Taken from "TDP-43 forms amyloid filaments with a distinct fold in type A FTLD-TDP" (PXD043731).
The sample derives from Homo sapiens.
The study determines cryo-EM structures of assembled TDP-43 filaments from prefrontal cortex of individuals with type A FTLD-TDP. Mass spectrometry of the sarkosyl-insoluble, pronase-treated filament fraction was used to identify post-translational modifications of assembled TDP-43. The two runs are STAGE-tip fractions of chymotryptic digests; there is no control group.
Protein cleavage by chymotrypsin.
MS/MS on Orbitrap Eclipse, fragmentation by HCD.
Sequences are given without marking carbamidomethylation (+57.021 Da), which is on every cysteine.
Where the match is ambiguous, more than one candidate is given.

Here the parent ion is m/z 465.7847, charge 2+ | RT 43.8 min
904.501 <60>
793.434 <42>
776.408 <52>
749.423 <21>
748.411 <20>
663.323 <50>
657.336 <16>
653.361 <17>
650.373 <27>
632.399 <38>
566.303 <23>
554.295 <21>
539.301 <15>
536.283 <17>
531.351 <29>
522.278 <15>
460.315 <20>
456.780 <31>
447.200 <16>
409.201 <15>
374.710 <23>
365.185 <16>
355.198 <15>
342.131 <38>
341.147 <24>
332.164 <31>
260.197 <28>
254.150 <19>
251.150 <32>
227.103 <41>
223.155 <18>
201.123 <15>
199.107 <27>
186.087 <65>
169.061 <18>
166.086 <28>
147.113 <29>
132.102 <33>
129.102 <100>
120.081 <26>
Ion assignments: y1 +K (147.113), y2 +L (260.197), y4 +TV (460.315), y5 +A (531.351), y6 +T (632.399), b2 +QG (186.087), y1-H2O (129.102), b2-NH3 (169.061), b6-H2O (554.295), b7-H2O (653.361), parent-H2O^2+ (456.780)
Proposed sequence: QGLTATVLK
Certainty: 99%
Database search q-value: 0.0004; From protein: Tricarboxylate transport protein, mitochondrial (SLC25A1, P53007); Residues: 182-190; Species: Homo sapiens; Neutral mass: 929.555 Da; Residues whose order the peaks leave open: Q1-G2, T6-V7